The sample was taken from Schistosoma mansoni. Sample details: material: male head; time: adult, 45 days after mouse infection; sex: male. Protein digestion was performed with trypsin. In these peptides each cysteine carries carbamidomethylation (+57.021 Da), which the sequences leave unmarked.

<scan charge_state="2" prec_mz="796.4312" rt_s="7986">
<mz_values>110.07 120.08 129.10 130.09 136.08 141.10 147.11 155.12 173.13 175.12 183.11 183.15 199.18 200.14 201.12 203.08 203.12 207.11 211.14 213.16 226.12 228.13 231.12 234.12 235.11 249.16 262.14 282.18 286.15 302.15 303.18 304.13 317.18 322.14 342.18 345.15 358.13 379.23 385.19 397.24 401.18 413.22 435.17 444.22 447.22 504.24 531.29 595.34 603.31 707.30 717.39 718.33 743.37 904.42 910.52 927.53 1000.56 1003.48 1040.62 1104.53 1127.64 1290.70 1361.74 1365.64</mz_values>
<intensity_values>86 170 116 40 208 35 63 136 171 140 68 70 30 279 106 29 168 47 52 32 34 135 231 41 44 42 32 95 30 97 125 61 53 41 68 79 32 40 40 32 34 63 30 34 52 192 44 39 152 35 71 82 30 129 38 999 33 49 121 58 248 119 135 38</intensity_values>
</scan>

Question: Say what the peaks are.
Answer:
mz,ion
136.08,Y immonium
173.13,int. SL-CO
175.12,y1
183.11,int. SL-H2O
183.15,int. LP-CO
201.12,int. SL
203.08,int. MA
203.12,a2
207.11,int. AY-CO
211.14,int. LP
231.12,b2
235.11,int. AY
286.15,y2-NH3
302.15,b3
303.18,y2
304.13,int. AYS-H2O
322.14,int. AYS
397.24,int. PISV
531.29,y4
717.39,y6
927.53,y8
1040.62,y9
1127.64,y10
1290.70,y11
1361.74,y12

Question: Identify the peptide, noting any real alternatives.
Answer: VMAYSLPISVVEQR (99%)
Probable co-eluting peptide: NINFTVWDVGGQDK (2+, m/z 796.89): y1 147.11, b2 228.13, y2 262.14, b3 342.18, y4 447.22, y5 504.24, y6 603.31, y8 904.42, y9 1003.48, y10 1104.53, y12 1365.64